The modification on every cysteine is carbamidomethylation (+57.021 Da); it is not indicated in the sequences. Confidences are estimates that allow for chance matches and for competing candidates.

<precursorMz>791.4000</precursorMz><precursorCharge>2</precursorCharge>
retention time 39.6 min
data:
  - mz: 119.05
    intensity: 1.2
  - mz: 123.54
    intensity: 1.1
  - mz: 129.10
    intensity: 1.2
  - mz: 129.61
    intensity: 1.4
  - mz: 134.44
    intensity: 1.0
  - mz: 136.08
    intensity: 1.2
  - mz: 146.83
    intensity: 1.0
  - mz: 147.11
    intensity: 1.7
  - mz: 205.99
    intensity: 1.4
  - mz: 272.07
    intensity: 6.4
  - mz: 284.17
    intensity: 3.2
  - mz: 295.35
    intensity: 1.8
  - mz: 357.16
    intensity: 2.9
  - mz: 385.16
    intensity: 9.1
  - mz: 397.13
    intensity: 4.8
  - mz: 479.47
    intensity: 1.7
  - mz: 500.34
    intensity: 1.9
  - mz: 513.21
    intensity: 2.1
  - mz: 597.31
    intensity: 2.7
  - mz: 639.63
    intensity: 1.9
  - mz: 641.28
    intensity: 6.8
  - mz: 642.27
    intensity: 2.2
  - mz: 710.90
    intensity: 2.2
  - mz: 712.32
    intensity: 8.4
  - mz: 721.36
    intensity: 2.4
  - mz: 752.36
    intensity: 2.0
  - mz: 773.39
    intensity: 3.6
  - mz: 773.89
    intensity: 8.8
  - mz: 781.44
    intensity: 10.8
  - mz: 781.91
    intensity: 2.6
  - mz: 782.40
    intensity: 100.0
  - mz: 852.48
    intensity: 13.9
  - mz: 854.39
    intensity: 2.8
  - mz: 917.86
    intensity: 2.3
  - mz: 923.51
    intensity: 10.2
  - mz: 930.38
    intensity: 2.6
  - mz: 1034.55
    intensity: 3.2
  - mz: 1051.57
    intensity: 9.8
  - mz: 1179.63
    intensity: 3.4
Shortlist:
* CQLQQAAALNAQHK with an M+1 precursor - 0.70
* CQ[Deamidated]LQQAAALNAQHK - 0.10
* Q[Deamidated]CLQQAAALNAQHK - 0.05
Marked peaks (first sequence):
- y1-H2O, 129.10
- y1, 147.11
- b2-NH3, 272.07
- y2, 284.17
- b3-NH3, 385.16
- b4-NH3, 513.21
- y5, 597.31
- b5-NH3, 641.28
- y13++, 710.90
- b6-NH3, 712.32
- y7, 781.44
- parent-H2O++, 781.91
- parent-NH3++, 782.40
- y8, 852.48
- b8-NH3, 854.39
- y9, 923.51
- y10-NH3, 1034.55
- y10, 1051.57
- y11, 1179.63

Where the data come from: Origin (species): Homo sapiens. Cleaved with trypsin. The spectra were recorded with HCD fragmentation.